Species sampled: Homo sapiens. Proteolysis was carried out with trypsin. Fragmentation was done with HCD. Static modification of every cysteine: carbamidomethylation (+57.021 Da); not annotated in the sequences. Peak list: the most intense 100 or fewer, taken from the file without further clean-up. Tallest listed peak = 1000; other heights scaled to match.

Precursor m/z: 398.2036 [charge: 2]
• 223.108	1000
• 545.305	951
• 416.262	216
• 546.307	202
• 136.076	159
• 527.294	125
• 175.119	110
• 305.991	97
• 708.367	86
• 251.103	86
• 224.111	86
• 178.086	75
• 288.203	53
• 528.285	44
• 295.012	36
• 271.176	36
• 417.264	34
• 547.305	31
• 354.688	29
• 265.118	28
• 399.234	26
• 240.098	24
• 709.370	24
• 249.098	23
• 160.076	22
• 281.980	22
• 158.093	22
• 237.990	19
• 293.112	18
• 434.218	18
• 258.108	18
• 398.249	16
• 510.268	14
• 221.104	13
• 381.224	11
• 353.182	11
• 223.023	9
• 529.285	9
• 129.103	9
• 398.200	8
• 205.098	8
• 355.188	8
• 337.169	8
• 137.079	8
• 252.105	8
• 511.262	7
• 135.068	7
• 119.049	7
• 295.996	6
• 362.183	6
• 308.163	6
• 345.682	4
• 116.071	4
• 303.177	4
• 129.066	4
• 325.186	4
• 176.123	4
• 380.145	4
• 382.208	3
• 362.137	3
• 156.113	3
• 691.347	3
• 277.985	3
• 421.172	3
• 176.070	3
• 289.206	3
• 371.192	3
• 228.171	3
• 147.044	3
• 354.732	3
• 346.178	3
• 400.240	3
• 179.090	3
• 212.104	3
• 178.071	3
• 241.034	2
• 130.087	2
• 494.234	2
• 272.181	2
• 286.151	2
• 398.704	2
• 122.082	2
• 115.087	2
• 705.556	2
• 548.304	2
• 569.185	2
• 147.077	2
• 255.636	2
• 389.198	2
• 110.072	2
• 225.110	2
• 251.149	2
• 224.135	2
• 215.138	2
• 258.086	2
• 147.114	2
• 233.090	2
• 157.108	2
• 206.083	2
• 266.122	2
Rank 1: SYEQLR
How sure: moderate, 70%
Other contenders: SYEQIR [very weak, 30%]
I/L variants: identical fragment masses.
Peak labels, assuming the first:
136.076 → imm(Y)
137.079 → imm(Y) isotope
157.108 → y1-H2O
158.093 → y1-NH3
175.119 → y1
176.123 → y1 isotope
223.108 → a2
224.111 → a2 isotope
233.090 → b2-H2O
240.098 → internal EQ-H2O
251.103 → b2
252.105 → b2 isotope
258.108 → internal EQ
265.118 → internal YE-CO
266.122 → internal YE-CO isotope
271.176 → y2-NH3
272.181 → y2-NH3 isotope
288.203 → y2
289.206 → y2 isotope
293.112 → internal YE
345.682 → y5-H2O++
346.178 → y5-NH3++
353.182 → internal EQL-H2O
354.688 → y5++
355.188 → y5++ isotope
362.137 → b3-H2O
371.192 → internal EQL
380.145 → b3
389.198 → parent-H2O++
398.249 → y3-H2O
416.262 → y3
417.264 → y3 isotope
421.172 → internal YEQ
527.294 → y4-H2O
545.305 → y4
546.307 → y4 isotope
691.347 → y5-NH3
708.367 → y5
709.370 → y5 isotope